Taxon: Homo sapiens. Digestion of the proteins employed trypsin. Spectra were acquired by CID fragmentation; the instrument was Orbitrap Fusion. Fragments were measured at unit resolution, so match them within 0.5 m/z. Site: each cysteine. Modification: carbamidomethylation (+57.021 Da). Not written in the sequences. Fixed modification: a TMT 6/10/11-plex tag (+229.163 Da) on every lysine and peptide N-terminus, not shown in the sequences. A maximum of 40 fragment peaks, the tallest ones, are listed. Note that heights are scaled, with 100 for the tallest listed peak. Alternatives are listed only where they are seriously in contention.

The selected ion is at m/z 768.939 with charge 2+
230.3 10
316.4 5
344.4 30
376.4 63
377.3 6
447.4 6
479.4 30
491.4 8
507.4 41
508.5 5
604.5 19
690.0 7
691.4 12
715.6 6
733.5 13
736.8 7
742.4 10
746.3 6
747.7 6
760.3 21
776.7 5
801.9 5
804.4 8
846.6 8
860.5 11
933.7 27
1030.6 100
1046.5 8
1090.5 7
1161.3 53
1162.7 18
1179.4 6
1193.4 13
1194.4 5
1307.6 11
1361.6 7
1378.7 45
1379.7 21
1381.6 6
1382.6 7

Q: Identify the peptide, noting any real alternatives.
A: NYPSLELDK - confident

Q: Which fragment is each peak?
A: 316.4 [a1], 344.4 [b1], 376.4 [y1], 377.3 [y1 M+1], 479.4 [a2], 491.4 [y2], 507.4 [b2], 508.5 [b2 M+1], 604.5 [y3 or b3], 691.4 [b4], 715.6 [y4-H2O], 733.5 [y4], 760.3 [parent-H2O++], 804.4 [b5], 846.6 [y5], 933.7 [y6 or b6], 1030.6 [y7], 1046.5 [b7], 1161.3 [b8]

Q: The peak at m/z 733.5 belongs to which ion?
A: m/z 733.5 corresponds to y4, i.e. the last 4 residues (ELDK), charge 1+.

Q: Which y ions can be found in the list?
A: y1, y2, y4, y5 and y7.

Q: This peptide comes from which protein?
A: Secretogranin-1 (CHGB, P05060), residues 388 to 396.